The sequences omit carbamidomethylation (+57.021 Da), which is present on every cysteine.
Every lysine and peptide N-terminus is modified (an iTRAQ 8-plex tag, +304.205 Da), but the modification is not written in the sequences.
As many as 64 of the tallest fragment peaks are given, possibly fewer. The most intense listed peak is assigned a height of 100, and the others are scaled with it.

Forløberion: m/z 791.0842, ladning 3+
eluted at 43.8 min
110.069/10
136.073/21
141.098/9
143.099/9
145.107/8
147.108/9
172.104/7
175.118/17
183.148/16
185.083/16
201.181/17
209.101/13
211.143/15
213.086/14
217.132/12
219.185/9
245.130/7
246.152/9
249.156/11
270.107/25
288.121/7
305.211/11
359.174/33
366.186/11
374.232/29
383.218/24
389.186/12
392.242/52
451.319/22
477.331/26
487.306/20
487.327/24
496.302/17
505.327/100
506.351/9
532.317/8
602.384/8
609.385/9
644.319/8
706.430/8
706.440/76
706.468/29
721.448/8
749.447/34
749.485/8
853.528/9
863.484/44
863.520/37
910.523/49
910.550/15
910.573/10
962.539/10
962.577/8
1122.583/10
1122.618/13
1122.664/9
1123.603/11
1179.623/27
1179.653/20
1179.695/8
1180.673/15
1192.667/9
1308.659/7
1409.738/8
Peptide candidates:
1. SLPFNVTEGPDGFPLIHAR (confident)
PTMs: only the fixed ones | Molecular formula: C102[13C]7H167N28[15N]O30 | Monoisotopic mass: 2370.2639 Da | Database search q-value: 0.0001
What each peak is: immonium H at 110.069, y1 at 175.118, int. LP-CO at 183.148, int. HA at 209.101, int. LP at 211.143, int. PD at 213.086, int. PF-CO at 217.132, int. PF at 245.130, y2 at 246.152, int. GPD at 270.107, int. TEG at 288.121, intact tag at 305.211, int. PFN at 359.174, y3-NH3 at 366.186, y3 at 383.218, b1 at 392.242, a2 at 477.331, b2-H2O at 487.327, y4 at 496.302, b2 at 505.327, b3 at 602.384, y5 at 609.385, y6 at 706.440, b4 at 749.447, b5 at 863.484, y8 at 910.523, b6 at 962.577, y10 at 1122.618, y11 at 1179.623, b8 at 1192.667, y12 at 1308.659, y13 at 1409.738

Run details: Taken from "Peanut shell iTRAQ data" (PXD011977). The sample comes from Arachis hypogaea. Recorded for this sample: run type: fraction series; material: shell; extract: high-pH reversed-phase peptide fraction; itraq channels: mixed treatment conditions. Enzyme: trypsin. Source instrument: TripleTOF 5600.